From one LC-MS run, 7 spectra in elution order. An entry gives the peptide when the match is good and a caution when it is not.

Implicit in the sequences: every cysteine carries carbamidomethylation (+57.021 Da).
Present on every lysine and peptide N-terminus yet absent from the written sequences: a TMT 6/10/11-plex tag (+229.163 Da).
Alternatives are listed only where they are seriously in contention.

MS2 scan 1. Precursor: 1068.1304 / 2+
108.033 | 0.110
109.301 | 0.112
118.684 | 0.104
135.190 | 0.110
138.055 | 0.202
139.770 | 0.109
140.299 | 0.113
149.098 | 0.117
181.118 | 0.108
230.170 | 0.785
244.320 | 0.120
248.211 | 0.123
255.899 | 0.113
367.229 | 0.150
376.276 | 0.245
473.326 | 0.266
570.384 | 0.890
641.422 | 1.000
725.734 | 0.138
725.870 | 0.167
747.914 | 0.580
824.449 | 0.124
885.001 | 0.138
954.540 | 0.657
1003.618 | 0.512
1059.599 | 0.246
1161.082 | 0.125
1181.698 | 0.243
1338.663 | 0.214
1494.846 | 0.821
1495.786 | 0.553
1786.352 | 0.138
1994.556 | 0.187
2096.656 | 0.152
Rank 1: HSLEQKPTDAPPK 99%
Intensity explained: 63%
Measured neutral mass: 2134.246 Da
Order taken from the database: S2-Q5, P7-D9
Fragment annotation:
m/z 230.17: cleaved tag
m/z 367.23: b1
m/z 376.28: y1
m/z 473.33: y2
m/z 570.38: y3
m/z 641.42: y4
m/z 747.91: b9²⁺
m/z 824.45: b5
m/z 885.00: y12²⁺
m/z 954.54: y7
m/z 1059.60: precursor-NH3²⁺
m/z 1181.70: b6
m/z 1494.85: b9

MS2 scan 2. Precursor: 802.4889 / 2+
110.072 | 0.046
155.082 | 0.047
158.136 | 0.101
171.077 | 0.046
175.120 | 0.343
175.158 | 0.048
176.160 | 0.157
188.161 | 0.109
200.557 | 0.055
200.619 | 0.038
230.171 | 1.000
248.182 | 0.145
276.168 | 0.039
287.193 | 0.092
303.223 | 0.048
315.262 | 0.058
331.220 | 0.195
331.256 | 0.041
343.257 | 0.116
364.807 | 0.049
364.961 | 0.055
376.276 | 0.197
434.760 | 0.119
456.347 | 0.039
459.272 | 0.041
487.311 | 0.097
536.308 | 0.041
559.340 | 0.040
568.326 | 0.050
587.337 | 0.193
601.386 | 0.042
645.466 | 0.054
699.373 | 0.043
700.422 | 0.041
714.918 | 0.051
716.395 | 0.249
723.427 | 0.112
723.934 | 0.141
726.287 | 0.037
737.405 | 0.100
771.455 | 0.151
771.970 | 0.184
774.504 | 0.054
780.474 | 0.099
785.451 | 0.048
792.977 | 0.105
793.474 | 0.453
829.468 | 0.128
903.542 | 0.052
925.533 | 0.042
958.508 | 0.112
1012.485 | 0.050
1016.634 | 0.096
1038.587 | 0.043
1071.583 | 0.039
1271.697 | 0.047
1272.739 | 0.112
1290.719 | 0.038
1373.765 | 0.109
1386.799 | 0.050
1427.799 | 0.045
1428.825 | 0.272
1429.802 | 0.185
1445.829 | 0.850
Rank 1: unknown
Measured neutral mass: 1602.963 Da

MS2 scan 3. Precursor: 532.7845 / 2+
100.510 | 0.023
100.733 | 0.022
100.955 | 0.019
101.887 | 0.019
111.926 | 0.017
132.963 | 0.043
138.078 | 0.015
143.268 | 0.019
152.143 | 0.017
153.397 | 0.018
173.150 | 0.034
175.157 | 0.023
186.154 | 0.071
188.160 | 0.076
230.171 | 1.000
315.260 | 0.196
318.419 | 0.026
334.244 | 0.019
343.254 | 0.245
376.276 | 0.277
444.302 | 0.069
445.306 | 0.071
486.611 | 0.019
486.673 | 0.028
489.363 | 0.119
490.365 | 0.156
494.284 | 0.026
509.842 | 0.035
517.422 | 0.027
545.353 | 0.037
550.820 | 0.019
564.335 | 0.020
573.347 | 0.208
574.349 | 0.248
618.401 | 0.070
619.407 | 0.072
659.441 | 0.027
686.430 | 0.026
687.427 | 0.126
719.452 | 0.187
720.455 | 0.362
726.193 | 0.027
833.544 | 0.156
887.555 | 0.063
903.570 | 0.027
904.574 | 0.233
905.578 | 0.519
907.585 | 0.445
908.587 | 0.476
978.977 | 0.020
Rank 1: unassigned
Measured neutral mass: 1063.554 Da

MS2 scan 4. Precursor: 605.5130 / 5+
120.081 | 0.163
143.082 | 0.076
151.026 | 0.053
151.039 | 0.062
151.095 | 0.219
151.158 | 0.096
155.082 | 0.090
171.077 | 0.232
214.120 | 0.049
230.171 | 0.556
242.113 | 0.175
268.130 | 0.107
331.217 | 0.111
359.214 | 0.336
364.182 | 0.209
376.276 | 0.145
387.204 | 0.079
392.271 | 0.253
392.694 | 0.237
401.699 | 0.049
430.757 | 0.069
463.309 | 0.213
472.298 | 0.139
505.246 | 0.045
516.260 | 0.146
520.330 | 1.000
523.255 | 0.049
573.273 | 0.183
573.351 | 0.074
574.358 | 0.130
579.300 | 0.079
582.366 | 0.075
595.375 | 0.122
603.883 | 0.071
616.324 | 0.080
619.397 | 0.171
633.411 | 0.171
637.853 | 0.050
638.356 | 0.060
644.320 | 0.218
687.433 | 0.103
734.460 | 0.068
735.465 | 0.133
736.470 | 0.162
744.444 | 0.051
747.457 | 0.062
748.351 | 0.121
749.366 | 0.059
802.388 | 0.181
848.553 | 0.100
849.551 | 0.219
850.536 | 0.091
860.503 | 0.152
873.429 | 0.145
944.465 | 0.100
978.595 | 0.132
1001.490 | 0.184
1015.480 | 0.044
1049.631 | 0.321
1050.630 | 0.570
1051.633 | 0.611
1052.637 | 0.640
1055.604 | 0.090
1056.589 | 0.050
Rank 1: none found
Measured neutral mass: 3022.529 Da

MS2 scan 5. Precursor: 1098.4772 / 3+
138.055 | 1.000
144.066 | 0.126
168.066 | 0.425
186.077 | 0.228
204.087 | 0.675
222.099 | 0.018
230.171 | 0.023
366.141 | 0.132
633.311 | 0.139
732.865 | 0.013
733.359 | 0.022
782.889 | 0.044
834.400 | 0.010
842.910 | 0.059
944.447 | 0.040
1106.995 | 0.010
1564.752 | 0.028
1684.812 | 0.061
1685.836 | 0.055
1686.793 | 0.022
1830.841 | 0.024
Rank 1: not identified
Measured neutral mass: 3292.410 Da

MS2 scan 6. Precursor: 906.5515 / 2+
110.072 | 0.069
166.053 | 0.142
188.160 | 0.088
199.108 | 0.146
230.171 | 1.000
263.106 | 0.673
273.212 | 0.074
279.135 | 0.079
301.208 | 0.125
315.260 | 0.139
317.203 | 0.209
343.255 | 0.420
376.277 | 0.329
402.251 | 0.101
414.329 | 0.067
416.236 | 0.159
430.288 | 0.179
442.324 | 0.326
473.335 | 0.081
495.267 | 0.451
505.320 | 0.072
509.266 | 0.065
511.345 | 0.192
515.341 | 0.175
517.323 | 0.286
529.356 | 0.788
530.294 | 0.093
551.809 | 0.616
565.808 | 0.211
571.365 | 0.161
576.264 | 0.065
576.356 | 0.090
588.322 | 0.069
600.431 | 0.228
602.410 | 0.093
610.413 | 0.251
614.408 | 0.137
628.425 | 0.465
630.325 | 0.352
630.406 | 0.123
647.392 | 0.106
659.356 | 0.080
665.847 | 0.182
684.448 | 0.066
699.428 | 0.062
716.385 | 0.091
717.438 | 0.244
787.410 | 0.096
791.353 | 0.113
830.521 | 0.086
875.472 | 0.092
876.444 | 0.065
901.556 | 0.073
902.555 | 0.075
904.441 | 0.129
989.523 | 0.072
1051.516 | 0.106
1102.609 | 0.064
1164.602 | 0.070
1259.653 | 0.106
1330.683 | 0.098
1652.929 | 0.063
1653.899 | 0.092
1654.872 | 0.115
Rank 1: no peptide assigned
Measured neutral mass: 1811.088 Da

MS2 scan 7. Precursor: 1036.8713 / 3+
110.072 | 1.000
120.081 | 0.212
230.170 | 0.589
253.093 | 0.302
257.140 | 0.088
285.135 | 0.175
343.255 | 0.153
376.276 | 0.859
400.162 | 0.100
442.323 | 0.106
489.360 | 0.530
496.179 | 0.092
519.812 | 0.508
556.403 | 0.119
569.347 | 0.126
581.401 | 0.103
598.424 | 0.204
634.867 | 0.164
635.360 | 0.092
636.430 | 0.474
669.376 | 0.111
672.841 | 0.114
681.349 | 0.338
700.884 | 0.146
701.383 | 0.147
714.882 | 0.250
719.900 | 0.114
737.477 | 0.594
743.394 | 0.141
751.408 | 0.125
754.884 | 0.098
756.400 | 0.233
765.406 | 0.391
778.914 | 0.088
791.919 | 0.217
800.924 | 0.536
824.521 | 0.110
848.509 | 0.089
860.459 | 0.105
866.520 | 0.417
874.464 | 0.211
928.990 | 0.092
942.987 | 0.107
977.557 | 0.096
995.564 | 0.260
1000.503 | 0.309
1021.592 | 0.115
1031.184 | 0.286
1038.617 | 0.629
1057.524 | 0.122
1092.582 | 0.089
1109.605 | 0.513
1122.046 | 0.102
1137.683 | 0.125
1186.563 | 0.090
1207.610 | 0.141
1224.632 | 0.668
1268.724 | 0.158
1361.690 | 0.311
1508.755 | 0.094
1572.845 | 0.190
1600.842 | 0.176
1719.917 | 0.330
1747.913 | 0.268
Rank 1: LVRPEVDVMCTAFHDNEETFLK 99%
Intensity explained: 90%
Measured neutral mass: 3107.592 Da
Order taken from the database: P4-E5, V6-D7
Fragment annotation:
m/z 110.07: imm H
m/z 120.08: imm F
m/z 230.17: cleaved tag
m/z 253.09: int HD
m/z 257.14: int FH-CO
m/z 285.14: int FH
m/z 343.26: b1
m/z 376.28: y1
m/z 400.16: int FHD
m/z 442.32: b2
m/z 489.36: y2
m/z 496.18: int HDNE
m/z 519.81: b7²⁺
m/z 569.35: b8²⁺
m/z 581.40: b3-NH3
m/z 598.42: b3
m/z 634.87: b9²⁺
m/z 636.43: y3
m/z 672.84: y9-NH3²⁺
m/z 681.35: y9²⁺
m/z 714.88: b10²⁺
m/z 737.48: y4
m/z 754.88: y10²⁺
m/z 756.40: b11-H2O²⁺
m/z 765.41: b11²⁺
m/z 791.92: b12-H2O²⁺
m/z 800.92: b12²⁺
m/z 824.52: b5
m/z 848.51: y5-H2O
m/z 866.52: y5
m/z 874.46: b13²⁺
m/z 942.99: b14²⁺
m/z 977.56: y6-H2O
m/z 995.56: y6
m/z 1000.50: b15²⁺
m/z 1021.59: b7-NH3
m/z 1038.62: b7
m/z 1057.52: b16²⁺
m/z 1092.58: y7-NH3
m/z 1109.61: y7
m/z 1122.05: b17²⁺
m/z 1137.68: b8
m/z 1186.56: b18²⁺
m/z 1207.61: y8-NH3
m/z 1224.63: y8
m/z 1268.72: b9
m/z 1361.69: y9
m/z 1508.76: y10
m/z 1572.85: a12
m/z 1600.84: b12
m/z 1719.92: a13
m/z 1747.91: b13

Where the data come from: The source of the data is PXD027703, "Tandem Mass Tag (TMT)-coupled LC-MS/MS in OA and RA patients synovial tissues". Source species: Homo sapiens. Sample conditions: run type: fraction series; material: synovial tissue; mixed groups: rheumatoid arthritis pools and osteoarthritis pools; extract: high pH reversed-phase peptide fraction. Protein cleavage by trypsin. Fragment spectra were generated by HCD and measured on Q Exactive.